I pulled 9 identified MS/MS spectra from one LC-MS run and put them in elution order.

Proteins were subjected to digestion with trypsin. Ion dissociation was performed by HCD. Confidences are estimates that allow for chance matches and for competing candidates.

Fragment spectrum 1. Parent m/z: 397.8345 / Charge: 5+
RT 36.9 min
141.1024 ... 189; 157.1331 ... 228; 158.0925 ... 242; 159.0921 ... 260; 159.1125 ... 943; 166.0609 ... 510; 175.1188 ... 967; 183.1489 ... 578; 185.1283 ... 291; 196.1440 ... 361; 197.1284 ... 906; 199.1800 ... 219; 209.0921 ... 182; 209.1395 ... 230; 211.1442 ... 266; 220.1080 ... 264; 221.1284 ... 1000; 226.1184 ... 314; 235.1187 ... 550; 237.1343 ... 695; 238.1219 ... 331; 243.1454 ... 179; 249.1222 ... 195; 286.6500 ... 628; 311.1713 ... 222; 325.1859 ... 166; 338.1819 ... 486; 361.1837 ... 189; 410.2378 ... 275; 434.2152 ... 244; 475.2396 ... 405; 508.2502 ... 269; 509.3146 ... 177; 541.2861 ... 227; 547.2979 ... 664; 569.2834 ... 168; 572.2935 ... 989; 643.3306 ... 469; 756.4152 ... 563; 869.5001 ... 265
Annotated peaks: 175.1188 -> y1 +R; 338.1819 -> y2 +Y; 475.2396 -> y3 +H; 238.1219 -> y3++; 572.2935 -> y4 +P; 286.6500 -> y4++; 643.3306 -> y5 +A; 756.4152 -> y6 +L; 869.5001 -> y7 +L; 158.0925 -> y1-NH3; 311.1713 -> b3-H2O; 410.2378 -> b4-H2O; 325.1859 -> internal-PIN
Possible sequences:
1) QLSVVHPINKLLAPHYR: fairly high

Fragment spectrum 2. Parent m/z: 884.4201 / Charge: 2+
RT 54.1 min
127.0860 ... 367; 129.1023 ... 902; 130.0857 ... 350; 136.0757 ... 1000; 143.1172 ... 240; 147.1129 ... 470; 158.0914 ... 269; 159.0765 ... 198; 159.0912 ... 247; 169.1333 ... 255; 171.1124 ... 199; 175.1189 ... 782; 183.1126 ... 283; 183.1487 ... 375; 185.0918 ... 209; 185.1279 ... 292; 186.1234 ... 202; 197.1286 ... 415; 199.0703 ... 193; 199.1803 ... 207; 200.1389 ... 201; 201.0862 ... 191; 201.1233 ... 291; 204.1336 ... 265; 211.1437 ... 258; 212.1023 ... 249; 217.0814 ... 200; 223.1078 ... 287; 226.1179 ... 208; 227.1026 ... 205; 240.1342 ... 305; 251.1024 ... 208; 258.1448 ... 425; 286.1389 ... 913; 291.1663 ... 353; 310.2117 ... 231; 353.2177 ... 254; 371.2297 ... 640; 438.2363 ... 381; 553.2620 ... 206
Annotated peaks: 147.1129 -> y1 +K; 204.1336 -> y2 +G; 291.1663 -> y3 +S; 438.2363 -> y4 +F; 553.2620 -> y5 +D; 286.1389 -> b3 +LDG; 129.1023 -> y1-H2O; 130.0857 -> y1-NH3; 186.1234 -> y2-H2O; 201.1233 -> a2; 258.1448 -> a3
Possible sequences:
1) LDGLLAEASSEEDFSGK: fairly high

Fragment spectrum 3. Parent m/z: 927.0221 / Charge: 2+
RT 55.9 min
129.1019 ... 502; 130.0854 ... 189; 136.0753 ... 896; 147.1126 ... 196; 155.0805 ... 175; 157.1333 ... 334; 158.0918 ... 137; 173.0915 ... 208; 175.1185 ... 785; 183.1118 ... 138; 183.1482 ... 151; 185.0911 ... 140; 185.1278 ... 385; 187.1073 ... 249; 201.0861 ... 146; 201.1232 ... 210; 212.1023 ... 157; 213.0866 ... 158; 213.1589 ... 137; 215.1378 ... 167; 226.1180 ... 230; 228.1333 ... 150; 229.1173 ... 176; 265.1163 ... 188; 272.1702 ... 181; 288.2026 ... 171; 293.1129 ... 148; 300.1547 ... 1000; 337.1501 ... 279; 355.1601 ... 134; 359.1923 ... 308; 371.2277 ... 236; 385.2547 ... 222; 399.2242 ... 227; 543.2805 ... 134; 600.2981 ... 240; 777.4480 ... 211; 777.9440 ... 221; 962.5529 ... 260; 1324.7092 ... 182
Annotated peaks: 175.1185 -> y1 +R; 288.2026 -> y2 +I; 385.2547 -> y3 +P; 777.4480 -> y13++; 185.1278 -> b2 +AL; 300.1547 -> b3 +D; 399.2242 -> b4 +V; 158.0918 -> y1-NH3; 962.5529 -> y8-NH3; 1324.7092 -> y11-NH3; 157.1333 -> a2; 371.2277 -> a4; 777.9440 -> y13++ iso1
Possible sequences:
1) ALDVLNFTPLNNRPIR: fairly high

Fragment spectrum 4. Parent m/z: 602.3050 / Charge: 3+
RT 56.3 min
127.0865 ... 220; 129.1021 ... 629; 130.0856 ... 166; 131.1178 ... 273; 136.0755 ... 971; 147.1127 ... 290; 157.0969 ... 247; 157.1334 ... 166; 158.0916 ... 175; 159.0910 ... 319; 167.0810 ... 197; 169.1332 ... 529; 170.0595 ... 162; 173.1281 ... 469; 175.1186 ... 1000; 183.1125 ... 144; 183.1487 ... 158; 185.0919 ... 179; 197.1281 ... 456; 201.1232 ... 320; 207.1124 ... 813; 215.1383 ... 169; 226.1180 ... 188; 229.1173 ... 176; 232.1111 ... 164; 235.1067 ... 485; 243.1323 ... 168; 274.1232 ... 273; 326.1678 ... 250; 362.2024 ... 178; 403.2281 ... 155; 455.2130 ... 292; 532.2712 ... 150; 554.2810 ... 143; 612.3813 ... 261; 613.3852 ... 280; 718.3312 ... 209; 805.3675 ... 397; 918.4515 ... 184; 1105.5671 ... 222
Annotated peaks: 175.1186 -> y1 +R; 403.2281 -> y3 +ID; 532.2712 -> y4 +E; 718.3312 -> y6 +GE; 805.3675 -> y7 +S; 918.4515 -> y8 +L; 235.1067 -> b2 +AY; 158.0916 -> y1-NH3; 207.1124 -> a2; 326.1678 -> internal-PVE; 455.2130 -> internal-PVEE; 554.2810 -> internal-PVEEV; 136.0755 -> imm Y
Possible sequences:
1) AYVPVEEVLSGEEIDR: fairly high

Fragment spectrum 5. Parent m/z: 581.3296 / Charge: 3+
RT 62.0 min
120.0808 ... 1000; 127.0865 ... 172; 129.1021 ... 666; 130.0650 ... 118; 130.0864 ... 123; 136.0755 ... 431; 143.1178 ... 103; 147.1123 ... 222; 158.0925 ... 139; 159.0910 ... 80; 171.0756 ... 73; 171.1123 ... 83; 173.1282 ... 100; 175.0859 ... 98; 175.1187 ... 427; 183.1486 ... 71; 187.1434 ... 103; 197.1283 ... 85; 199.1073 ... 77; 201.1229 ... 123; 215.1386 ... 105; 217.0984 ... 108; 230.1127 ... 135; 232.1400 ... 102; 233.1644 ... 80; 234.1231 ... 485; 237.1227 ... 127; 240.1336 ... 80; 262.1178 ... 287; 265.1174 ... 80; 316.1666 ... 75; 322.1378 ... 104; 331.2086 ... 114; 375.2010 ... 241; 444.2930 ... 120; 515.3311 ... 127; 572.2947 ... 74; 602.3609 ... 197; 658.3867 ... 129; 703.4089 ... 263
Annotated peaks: 175.1187 -> y1 +R; 232.1400 -> y2 +G; 331.2086 -> y3 +V; 444.2930 -> y4 +L; 515.3311 -> y5 +A; 602.3609 -> y6 +S; 703.4089 -> y7 +T; 158.0925 -> y1-NH3
Possible sequences:
1) LKEPTLDEITSALVGR: fairly high

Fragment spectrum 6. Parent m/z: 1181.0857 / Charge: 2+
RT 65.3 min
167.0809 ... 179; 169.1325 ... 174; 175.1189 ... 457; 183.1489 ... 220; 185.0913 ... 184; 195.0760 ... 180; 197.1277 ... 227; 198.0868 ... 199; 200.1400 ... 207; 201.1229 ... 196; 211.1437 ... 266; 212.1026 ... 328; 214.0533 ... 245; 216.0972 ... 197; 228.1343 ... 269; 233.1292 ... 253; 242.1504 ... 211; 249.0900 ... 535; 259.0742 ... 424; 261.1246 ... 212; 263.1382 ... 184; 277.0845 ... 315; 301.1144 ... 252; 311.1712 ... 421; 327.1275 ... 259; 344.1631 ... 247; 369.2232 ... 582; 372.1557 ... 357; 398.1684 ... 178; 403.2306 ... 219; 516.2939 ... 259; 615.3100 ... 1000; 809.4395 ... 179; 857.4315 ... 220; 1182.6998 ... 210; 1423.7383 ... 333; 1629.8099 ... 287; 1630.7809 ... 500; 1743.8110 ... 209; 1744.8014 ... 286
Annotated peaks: 403.2306 -> y4; 615.3100 -> y6 +PD; 857.4315 -> y8 +LE; 1423.7383 -> y13; 249.0900 -> b2 +TM[Oxidation]; 200.1400 -> y2-H2O; 201.1229 -> y2-NH3; 185.0913 -> b2-CH4SO; 344.1631 -> b3-H2O; 301.1144 -> internal-GEN; 327.1275 -> internal-PDN; 398.1684 -> internal-PDNA
Possible sequences:
1) TM[Oxidation]LGENLYPLVEQLEPDNAAK: fairly high

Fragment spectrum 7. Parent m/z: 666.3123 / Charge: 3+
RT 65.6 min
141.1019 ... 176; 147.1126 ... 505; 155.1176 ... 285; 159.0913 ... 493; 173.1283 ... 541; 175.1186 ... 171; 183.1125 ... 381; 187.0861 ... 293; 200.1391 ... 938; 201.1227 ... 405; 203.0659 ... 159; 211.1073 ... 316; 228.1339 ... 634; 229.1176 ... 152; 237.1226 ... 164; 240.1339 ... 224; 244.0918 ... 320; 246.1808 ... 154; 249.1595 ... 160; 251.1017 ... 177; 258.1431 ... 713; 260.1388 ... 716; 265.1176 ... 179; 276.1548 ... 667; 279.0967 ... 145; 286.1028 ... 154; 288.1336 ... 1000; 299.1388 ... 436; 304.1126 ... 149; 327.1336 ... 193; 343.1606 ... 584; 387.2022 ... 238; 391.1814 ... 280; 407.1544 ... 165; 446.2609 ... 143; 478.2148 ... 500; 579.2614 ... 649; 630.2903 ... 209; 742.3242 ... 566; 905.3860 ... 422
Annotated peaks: 147.1126 -> y1 +K; 276.1548 -> y2 +E; 391.1814 -> y3 +D; 478.2148 -> y4 +S; 579.2614 -> y5 +T; 742.3242 -> y6 +Y; 905.3860 -> y7 +Y; 288.1336 -> b2 +TW; 387.2022 -> b3 +V; 630.2903 -> b5 +QD; 258.1431 -> y2-H2O; 260.1388 -> a2; 173.1283 -> internal-SL-CO; 183.1125 -> internal-SL-H2O; 200.1391 -> internal-VQ-CO; 201.1227 -> internal-SL; 203.0659 -> internal-SD; 228.1339 -> internal-VQ; 237.1226 -> internal-YT-CO; 244.0918 -> internal-QD; 251.1017 -> internal-DY-CO; 265.1176 -> internal-YT; 279.0967 -> internal-DY; 286.1028 -> internal-TSD-H2O; 299.1388 -> internal-YY-CO; 304.1126 -> internal-TSD; 327.1336 -> internal-YY; 343.1606 -> internal-VQD; 407.1544 -> internal-QDY; 159.0913 -> imm W
Possible sequences:
1) TWVQDYVSLYYTSDEK: high

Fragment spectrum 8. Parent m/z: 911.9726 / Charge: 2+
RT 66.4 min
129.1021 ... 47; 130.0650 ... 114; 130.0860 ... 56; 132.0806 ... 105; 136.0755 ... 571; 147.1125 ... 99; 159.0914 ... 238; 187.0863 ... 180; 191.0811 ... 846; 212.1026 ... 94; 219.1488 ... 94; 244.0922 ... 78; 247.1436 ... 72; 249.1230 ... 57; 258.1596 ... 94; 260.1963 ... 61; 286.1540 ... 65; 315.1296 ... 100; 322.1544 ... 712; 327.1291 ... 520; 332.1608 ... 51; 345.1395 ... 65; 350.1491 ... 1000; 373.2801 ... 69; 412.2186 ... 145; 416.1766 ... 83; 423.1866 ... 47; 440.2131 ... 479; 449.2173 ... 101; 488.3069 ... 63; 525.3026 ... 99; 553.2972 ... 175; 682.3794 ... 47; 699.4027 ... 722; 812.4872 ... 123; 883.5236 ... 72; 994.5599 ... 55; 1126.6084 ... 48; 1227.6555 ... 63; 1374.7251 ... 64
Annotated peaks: 147.1125 -> y1 +K; 260.1963 -> y2 +I; 373.2801 -> y3 +L; 488.3069 -> y4 +D; 699.4027 -> y6 +PN; 812.4872 -> y7 +L; 883.5236 -> y8 +A; 1126.6084 -> y10 +DQ; 1227.6555 -> y11 +T; 1374.7251 -> y12 +F; 350.1491 -> b2 +YW; 449.2173 -> b3 +V; 129.1021 -> y1-H2O; 130.0860 -> y1-NH3; 682.3794 -> y6-NH3; 994.5599 -> y9-NH3; 322.1544 -> a2; 212.1026 -> internal-PN; 219.1488 -> internal-VF-CO; 244.0922 -> internal-DQ; 247.1436 -> internal-VF; 249.1230 -> internal-FT; 258.1596 -> internal-WV-CO; 286.1540 -> internal-WV; 315.1296 -> internal-DQA; 327.1291 -> internal-PND; 345.1395 -> internal-TDQ; 416.1766 -> internal-TDQA; 440.2131 -> internal-LPND; 553.2972 -> internal-PNDLI; 136.0755 -> imm Y; 159.0914 -> imm W
Possible sequences:
1) YWVFTDQALPNDLIK: high

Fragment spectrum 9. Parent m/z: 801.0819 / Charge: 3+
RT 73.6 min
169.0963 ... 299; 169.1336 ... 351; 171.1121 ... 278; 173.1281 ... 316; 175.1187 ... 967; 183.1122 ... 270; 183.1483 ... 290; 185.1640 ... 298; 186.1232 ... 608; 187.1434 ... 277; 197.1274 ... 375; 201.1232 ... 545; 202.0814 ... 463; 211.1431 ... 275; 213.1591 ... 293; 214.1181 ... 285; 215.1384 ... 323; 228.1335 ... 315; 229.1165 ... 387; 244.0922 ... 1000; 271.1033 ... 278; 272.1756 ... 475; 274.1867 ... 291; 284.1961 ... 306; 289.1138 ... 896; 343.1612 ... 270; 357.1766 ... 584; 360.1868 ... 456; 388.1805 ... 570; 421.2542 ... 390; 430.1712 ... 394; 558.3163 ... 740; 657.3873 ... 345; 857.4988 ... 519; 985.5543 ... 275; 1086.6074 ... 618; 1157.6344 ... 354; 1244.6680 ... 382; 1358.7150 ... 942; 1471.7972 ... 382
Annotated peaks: 175.1187 -> y1 +R; 274.1867 -> y2 +V; 421.2542 -> y3 +F; 558.3163 -> y4 +H; 657.3873 -> y5 +V; 857.4988 -> y7 +SL; 985.5543 -> y8 +Q; 1086.6074 -> y9 +T; 1157.6344 -> y10 +A; 1244.6680 -> y11 +S; 1358.7150 -> y12 +N; 1471.7972 -> y13 +I; 289.1138 -> b3 +SSN; 388.1805 -> b4 +V; 271.1033 -> b3-H2O; 360.1868 -> a4; 173.1281 -> internal-SL-CO; 183.1122 -> internal-SL-H2O; 185.1640 -> internal-VL-CO; 186.1232 -> internal-NV-CO; 201.1232 -> internal-SL; 202.0814 -> internal-SN; 213.1591 -> internal-VL; 214.1181 -> internal-NV; 228.1335 -> internal-IN; 229.1165 -> internal-LD; 244.0922 -> internal-DQ; 357.1766 -> internal-LDQ; 430.1712 -> internal-DQW
Possible sequences:
1) SSNVLDQWINSATQSLVHFVR: high